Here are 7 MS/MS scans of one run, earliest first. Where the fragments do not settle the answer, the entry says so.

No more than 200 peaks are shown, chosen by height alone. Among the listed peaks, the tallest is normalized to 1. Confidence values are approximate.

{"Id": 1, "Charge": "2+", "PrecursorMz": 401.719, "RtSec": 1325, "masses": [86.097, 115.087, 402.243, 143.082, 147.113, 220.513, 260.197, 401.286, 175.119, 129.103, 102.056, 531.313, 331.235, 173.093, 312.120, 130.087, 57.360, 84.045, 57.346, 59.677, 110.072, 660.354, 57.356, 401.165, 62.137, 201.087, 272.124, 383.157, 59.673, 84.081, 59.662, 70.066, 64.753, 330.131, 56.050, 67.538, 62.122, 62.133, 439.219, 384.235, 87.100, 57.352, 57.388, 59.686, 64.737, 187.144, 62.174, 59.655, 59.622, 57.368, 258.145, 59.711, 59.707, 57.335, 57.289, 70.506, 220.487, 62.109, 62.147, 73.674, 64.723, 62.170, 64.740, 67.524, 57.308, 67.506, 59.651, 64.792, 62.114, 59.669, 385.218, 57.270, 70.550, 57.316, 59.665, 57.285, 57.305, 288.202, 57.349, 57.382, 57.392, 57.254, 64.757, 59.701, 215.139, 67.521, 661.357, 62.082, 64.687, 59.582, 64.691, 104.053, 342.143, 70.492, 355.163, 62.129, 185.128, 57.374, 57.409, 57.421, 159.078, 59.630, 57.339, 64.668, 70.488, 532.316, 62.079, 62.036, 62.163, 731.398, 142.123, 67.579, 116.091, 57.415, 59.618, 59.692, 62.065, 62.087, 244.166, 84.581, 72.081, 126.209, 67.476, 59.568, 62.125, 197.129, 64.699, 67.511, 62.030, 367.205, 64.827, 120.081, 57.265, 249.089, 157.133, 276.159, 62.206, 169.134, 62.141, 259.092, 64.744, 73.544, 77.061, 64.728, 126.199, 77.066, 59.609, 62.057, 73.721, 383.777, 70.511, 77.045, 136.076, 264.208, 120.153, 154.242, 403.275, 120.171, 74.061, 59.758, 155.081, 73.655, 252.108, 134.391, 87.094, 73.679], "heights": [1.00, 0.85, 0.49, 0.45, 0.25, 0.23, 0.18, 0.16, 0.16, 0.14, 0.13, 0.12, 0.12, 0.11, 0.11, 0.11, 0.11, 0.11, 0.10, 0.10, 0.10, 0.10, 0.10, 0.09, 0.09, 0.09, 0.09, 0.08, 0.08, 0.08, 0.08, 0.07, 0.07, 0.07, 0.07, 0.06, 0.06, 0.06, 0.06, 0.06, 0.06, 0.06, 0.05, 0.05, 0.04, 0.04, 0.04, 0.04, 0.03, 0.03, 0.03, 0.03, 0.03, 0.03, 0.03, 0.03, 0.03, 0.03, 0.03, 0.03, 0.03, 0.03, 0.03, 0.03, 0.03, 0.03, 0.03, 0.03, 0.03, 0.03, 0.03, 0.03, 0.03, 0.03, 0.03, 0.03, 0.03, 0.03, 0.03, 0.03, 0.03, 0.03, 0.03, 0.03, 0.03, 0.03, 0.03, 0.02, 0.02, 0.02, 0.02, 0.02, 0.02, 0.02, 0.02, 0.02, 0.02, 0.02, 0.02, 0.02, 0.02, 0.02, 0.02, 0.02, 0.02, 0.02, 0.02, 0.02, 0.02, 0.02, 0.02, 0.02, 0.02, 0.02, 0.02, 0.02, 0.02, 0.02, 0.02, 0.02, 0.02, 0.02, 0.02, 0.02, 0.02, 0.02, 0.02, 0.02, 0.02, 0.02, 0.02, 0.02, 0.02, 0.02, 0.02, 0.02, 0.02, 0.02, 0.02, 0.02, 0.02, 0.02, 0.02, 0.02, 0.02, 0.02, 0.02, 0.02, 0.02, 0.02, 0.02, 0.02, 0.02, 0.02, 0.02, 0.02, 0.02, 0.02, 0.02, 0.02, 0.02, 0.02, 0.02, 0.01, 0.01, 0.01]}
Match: AAEEAALK 98%
Backbone bonds with an ion: 6 of 7
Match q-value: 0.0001
Neutral mass: 801.423 Da
Stretches of unproven order: E4-A5
Annotation: 86.097 -> imm. L/I, 115.087 -> a2, 143.082 -> b2, 147.113 -> y1, 260.197 -> y2, 129.103 -> y1-H2O, 102.056 -> imm. E, 531.313 -> y5, 331.235 -> y3, 173.093 -> internal-AE-CO, 312.120 -> internal-AEE-H2O, 130.087 -> y1-NH3, 84.045 -> imm. E-H2O, 660.354 -> y6, 401.165 -> internal-AEEA, 201.087 -> internal-AE, 272.124 -> b3, 383.157 -> b4-H2O, 84.081 -> imm. K-NH3, 330.131 -> internal-AEE, 87.100 -> imm. L/I+i, 661.357 -> y6+i, 185.128 -> internal-AL, 532.316 -> y5+i, 731.398 -> y7, 116.091 -> a2+i, 157.133 -> internal-AL-CO, 259.092 -> internal-EE

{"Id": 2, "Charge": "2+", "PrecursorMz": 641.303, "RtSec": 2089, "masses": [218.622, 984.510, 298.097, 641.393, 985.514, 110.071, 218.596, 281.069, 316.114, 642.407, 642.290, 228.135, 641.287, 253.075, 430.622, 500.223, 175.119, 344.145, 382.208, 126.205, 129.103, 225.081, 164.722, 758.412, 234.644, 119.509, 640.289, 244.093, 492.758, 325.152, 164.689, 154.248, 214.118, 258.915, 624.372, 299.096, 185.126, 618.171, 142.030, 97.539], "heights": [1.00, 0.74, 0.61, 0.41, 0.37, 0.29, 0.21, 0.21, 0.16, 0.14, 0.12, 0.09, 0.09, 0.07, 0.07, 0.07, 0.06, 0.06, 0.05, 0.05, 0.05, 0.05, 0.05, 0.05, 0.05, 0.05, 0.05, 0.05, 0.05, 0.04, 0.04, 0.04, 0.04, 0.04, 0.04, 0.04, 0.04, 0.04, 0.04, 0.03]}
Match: C(+57.02)HPELGANVER 90%
Backbone bonds with an ion: 3 of 10
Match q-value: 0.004
Neutral mass: 1280.591 Da
Stretches of unproven order: C1-H2, P3-E4, L5-E10
Annotation: 984.510 -> y9, 298.097 -> b2, 985.514 -> y9+i, 110.071 -> imm. H, 175.119 -> y1, 758.412 -> y7, 492.758 -> y9^2

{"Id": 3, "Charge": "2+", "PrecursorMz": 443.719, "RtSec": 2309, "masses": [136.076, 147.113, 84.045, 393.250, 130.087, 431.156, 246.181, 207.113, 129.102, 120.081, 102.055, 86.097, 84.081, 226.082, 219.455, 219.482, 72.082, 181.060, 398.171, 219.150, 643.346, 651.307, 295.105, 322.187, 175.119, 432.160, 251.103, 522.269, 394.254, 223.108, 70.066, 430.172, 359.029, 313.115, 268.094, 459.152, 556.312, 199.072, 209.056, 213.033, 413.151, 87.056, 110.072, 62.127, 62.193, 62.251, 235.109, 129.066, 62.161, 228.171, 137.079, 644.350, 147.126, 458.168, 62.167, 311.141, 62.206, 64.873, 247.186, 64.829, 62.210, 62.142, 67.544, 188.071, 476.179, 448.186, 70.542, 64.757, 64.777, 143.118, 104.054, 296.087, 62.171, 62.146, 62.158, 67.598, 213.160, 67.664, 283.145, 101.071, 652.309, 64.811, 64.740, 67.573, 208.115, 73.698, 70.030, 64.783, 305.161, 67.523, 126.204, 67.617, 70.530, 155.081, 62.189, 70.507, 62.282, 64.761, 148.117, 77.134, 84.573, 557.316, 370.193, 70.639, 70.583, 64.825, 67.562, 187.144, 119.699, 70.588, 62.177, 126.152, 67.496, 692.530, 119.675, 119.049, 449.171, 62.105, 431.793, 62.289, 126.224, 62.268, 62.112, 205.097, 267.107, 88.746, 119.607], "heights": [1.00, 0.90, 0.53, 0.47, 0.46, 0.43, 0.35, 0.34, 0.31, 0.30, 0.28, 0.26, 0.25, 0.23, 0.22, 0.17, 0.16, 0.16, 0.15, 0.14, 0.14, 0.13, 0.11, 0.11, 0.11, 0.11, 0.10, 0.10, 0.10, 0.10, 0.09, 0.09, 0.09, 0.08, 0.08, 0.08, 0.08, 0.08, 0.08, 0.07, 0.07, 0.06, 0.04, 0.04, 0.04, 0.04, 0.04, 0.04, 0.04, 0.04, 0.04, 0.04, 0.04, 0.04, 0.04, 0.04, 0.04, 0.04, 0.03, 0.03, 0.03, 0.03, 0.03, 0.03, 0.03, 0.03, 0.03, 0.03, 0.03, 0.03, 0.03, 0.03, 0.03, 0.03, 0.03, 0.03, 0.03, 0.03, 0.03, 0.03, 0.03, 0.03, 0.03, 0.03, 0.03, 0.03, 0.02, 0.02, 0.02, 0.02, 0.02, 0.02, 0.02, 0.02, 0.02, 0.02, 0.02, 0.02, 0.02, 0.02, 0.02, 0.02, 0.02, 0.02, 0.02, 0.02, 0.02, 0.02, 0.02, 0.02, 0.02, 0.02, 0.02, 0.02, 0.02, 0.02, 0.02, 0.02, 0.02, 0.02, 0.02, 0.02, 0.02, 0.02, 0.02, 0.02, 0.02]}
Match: ENSYFVK 98%
Backbone bonds with an ion: 5 of 6
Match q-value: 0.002
Neutral mass: 885.423 Da
Stretches of unproven order: E1-N2
Annotation: 136.076 -> imm. Y, 147.113 -> y1, 84.045 -> imm. E-H2O, 393.250 -> y3, 130.087 -> y1-NH3, 246.181 -> y2, 129.102 -> y1-H2O, 120.081 -> imm. F, 102.055 -> a1, 84.081 -> imm. K-NH3, 226.082 -> b2-H2O, 72.082 -> imm. V, 398.171 -> internal-SYF, 643.346 -> y5, 251.103 -> internal-SY, 394.254 -> y3+i, 223.108 -> internal-SY-CO, 313.115 -> b3-H2O, 556.312 -> y4, 87.056 -> imm. N, 228.171 -> y2-H2O, 137.079 -> imm. Y+i, 644.350 -> y5+i, 311.141 -> internal-YF, 247.186 -> y2+i, 476.179 -> b4-H2O, 283.145 -> internal-YF-CO, 148.117 -> y1+i, 557.316 -> y4+i, 370.193 -> y6-H2O^2

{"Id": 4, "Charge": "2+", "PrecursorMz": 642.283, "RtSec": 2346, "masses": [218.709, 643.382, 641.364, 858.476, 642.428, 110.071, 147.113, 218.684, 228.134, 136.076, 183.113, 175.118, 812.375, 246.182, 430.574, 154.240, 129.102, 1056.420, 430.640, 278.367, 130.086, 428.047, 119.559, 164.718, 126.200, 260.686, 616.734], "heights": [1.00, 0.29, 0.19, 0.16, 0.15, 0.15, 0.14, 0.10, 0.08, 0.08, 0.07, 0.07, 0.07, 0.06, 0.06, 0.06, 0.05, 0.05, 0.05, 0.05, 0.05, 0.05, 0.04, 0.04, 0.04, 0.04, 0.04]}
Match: INEDC(+57.02)GADYVK 90%
Backbone bonds with an ion: 4 of 10
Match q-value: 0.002
Neutral mass: 1282.551 Da
Stretches of unproven order: I1-N2, E3-D4, C5-Y9
Annotation: 147.113 -> y1, 228.134 -> b2, 136.076 -> imm. Y, 812.375 -> y7, 246.182 -> y2, 129.102 -> y1-H2O, 1056.420 -> y9, 130.086 -> y1-NH3

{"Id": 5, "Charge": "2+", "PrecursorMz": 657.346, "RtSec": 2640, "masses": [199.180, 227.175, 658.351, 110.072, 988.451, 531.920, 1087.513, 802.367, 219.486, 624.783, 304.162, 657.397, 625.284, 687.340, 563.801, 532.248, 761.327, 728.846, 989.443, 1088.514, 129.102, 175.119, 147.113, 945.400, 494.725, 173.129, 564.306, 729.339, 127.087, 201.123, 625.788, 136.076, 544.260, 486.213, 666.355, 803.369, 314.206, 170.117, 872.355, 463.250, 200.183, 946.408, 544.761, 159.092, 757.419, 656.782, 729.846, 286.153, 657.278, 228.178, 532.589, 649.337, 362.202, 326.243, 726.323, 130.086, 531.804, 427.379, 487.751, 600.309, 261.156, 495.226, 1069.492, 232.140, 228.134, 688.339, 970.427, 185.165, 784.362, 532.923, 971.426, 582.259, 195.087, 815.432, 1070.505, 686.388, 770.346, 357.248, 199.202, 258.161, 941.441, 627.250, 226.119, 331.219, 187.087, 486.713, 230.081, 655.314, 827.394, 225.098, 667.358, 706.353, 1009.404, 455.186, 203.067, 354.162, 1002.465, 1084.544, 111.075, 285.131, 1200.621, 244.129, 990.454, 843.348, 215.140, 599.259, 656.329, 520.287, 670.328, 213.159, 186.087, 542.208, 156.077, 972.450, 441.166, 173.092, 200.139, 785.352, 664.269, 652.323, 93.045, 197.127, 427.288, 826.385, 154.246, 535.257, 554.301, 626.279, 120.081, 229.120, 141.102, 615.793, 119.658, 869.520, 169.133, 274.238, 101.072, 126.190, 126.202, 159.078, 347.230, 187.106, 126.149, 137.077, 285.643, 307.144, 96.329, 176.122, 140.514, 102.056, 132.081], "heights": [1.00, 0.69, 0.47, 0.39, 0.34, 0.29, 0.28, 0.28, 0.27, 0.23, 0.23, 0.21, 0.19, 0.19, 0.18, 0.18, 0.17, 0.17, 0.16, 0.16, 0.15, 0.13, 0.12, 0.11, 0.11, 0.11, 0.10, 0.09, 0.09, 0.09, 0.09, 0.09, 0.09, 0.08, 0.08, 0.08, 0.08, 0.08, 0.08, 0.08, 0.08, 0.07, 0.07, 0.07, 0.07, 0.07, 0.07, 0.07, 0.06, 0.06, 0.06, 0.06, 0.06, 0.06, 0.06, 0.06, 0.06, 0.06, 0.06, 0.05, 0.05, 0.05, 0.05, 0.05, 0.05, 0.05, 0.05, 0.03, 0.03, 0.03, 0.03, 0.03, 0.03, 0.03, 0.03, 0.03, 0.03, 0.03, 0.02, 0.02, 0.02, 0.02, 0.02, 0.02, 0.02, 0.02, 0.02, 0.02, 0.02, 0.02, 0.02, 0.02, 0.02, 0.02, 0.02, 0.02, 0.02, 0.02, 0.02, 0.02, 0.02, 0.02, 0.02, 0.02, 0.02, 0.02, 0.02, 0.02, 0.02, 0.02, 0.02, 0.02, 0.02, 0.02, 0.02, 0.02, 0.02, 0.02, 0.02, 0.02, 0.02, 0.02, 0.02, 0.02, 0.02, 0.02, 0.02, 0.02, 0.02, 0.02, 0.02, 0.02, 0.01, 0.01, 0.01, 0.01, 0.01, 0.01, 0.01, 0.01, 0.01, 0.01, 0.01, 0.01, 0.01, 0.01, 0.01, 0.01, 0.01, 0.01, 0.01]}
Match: LIVWDSHTTNK 99%
Backbone bonds with an ion: 9 of 10
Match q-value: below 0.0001
Neutral mass: 1312.677 Da
Stretches of unproven order: none
Annotation: 199.180 -> a2, 227.175 -> b2, 110.072 -> imm. H, 988.451 -> y8, 1087.513 -> y9, 802.367 -> y7, 687.340 -> y6, 1088.514 -> y9+i, 129.102 -> y1-H2O, 147.113 -> y1, 494.725 -> y8^2, 544.260 -> y9^2, 486.213 -> y8-NH3^2, 803.369 -> y7+i, 463.250 -> y4, 200.183 -> a2+i, 544.761 -> y9^2+i, 159.092 -> imm. W, 286.153 -> internal-VW, 228.178 -> b2+i, 362.202 -> y3, 326.243 -> b3, 130.086 -> y1-NH3, 600.309 -> y5, 261.156 -> y2, 495.226 -> y8^2+i, 688.339 -> y6+i, 970.427 -> y8-H2O, 185.165 -> internal-IV-CO, 784.362 -> y7-H2O, 971.426 -> y8-H2O+i, 258.161 -> internal-VW-CO, 486.713 -> y8-NH3^2+i, 225.098 -> internal-SH, 203.067 -> internal-DS, 111.075 -> imm. H+i, 244.129 -> y2-NH3, 213.159 -> internal-IV, 535.257 -> y9-H2O^2

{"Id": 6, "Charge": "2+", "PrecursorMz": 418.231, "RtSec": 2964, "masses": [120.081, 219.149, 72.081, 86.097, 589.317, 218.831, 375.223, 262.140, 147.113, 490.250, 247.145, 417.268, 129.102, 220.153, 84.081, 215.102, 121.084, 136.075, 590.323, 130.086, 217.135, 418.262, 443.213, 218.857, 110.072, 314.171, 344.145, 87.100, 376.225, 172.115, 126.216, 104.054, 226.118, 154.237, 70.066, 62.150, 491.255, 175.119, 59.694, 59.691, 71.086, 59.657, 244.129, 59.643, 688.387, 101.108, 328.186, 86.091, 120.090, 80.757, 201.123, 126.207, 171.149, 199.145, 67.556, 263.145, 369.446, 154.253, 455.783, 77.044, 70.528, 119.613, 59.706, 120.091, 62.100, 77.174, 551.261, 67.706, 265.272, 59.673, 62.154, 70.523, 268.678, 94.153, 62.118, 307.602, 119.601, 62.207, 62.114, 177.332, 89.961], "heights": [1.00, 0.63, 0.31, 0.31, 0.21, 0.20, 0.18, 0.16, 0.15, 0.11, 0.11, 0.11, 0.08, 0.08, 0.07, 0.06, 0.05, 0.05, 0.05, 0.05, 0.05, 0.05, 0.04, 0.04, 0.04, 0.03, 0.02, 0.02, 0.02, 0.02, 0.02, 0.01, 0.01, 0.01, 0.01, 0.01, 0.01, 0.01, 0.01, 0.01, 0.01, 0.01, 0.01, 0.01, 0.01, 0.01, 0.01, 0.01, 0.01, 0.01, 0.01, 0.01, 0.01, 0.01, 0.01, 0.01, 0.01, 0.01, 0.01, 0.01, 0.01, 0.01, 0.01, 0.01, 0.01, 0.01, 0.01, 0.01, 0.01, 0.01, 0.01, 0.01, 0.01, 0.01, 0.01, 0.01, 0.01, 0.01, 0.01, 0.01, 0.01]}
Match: FVVDLDK 99%
Backbone bonds with an ion: 6 of 6
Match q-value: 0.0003
Neutral mass: 834.447 Da
Stretches of unproven order: none
Annotation: 120.081 -> imm. F, 219.149 -> a2, 72.081 -> imm. V, 86.097 -> imm. L/I, 589.317 -> y5, 375.223 -> y3, 262.140 -> y2, 147.113 -> y1, 490.250 -> y4, 247.145 -> b2, 129.102 -> y1-H2O, 220.153 -> a2+i, 84.081 -> imm. K-NH3, 215.102 -> internal-VD, 121.084 -> imm. F+i, 590.323 -> y5+i, 130.086 -> y1-NH3, 443.213 -> internal-VDLD, 314.171 -> internal-VVD, 344.145 -> internal-DLD, 87.100 -> imm. L/I+i, 376.225 -> y3+i, 491.255 -> y4+i, 244.129 -> y2-H2O, 688.387 -> y6, 101.108 -> imm. K, 328.186 -> internal-VDL, 171.149 -> internal-VV-CO, 199.145 -> internal-VV, 263.145 -> y2+i

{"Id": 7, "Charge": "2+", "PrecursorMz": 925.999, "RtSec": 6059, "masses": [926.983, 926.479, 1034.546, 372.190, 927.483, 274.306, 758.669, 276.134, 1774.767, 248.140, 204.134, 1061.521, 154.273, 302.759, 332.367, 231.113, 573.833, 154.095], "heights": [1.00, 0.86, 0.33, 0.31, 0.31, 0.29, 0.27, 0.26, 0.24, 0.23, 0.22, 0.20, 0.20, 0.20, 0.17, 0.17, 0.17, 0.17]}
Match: QFLSDLLDFVVEQIGK 60%
Neutral mass: 1849.983 Da
Annotation: 1034.546 -> y9, 372.190 -> b3-NH3, 276.134 -> b2, 248.140 -> a2, 204.134 -> y2, 1061.521 -> b9-H2O

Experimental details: Species of origin: Drosophila melanogaster. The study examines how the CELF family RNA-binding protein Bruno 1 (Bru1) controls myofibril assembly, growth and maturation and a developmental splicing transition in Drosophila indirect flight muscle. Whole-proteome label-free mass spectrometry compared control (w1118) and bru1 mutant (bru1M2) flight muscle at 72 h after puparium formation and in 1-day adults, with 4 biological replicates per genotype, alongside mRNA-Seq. Dissected flight muscle (30 flies per sample) processed with iST kit (trypsin); peptides separated on 25 cm C18 nanoLC column, 100 min gradient; Q Exactive HF, data-dependent top-10 acquisition, label-free. Conditions of this sample: material: flight muscle. Proteolysis was carried out with trypsin. Measured on Q Exactive HF (HCD).